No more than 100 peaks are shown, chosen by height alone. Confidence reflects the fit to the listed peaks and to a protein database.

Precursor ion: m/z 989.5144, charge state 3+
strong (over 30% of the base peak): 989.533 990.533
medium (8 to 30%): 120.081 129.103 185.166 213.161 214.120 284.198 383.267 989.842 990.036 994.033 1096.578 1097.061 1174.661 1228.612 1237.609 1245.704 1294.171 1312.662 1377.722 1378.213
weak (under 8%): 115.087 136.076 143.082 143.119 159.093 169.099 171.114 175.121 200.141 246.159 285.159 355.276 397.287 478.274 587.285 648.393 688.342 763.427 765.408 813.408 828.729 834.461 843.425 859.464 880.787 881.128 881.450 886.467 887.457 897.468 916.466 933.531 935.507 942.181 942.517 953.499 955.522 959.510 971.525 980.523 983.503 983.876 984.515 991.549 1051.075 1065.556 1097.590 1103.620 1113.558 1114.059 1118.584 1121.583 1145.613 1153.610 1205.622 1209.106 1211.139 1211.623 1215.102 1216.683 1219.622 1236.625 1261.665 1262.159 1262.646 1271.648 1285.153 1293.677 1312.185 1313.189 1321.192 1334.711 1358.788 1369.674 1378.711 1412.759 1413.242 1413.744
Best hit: VIMTTDNPNAGPFTKYPQLITWLMSK
Assignment confidence: 0.90
Alternative assignments: none
Mods: none; Share of listed intensity explained: 18%; Bond coverage: 11 of 25; Taxon: Methanococcus maripaludis; Precursor neutral mass: 2965.521 Da; Order taken from the database: V1-I2, P8-A10, G11-Y16, P17-Q18, T21-W22, L23-K26
Assignments:
* 120.081 = immonium F
* 129.103 = y1-H2O
* 136.076 = immonium Y
* 159.093 = immonium W
* 185.166 = a2
* 213.161 = b2
* 478.274 = y4
* 765.408 = y6
* 955.522 = y16^2
* 983.503 = parent-H2O^3
* 991.549 = y8
* 1096.578 = y19^2
* 1153.610 = y20^2
* 1211.139 = y21^2
* 1216.683 = y10
* 1236.625 = b22-NH3^2
* 1261.665 = y22^2
* 1262.159 = y22^2 isotope
* 1312.185 = y23^2

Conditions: Species in the dataset: Nitratidesulfovibrio vulgaris str. Hildenborough and Methanococcus maripaludis S2. Recorded for this sample: material: whole cells; medium: CCMA medium, anaerobic, 37 °C; time: stationary phase. The proteins underwent trypsin digestion. The instrument was Orbitrap Exploris 480, and the fragmentation method was HCD.